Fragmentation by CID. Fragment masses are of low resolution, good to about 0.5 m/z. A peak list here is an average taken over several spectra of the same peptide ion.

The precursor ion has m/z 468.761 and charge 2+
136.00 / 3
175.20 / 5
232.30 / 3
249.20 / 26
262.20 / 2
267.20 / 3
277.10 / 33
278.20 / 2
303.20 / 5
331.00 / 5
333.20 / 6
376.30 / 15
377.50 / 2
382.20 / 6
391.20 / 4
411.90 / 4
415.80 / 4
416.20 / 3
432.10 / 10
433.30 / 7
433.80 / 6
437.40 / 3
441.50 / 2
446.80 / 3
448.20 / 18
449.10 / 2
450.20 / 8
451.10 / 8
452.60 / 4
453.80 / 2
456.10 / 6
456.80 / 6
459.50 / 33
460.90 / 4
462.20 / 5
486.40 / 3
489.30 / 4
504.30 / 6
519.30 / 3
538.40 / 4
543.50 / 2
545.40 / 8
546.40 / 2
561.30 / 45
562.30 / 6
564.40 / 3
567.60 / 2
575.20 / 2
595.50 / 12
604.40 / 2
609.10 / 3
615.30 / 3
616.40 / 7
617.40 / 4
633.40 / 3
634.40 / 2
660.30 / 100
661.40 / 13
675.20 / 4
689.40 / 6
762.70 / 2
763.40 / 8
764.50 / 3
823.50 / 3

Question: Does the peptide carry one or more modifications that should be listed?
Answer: No reportable modification.

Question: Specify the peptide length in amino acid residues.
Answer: Length: 8 residues.

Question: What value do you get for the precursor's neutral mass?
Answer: By the relation M = (m/z − 1.00728) × 2, M is 935.507 Da.

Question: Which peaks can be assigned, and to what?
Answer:
136.00	immonium Y
175.20	y1
249.20	a2
262.20	y2
277.10	b2
333.20	y3
376.30	b3
448.20	y4
449.10	y4 iso1
459.50	prec-18^2
489.30	b4
561.30	y5
562.30	y5 iso1
604.40	b5
660.30	y6
661.40	y6 iso1
823.50	y7

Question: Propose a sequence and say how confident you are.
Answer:
* LYVIDASR, 0.99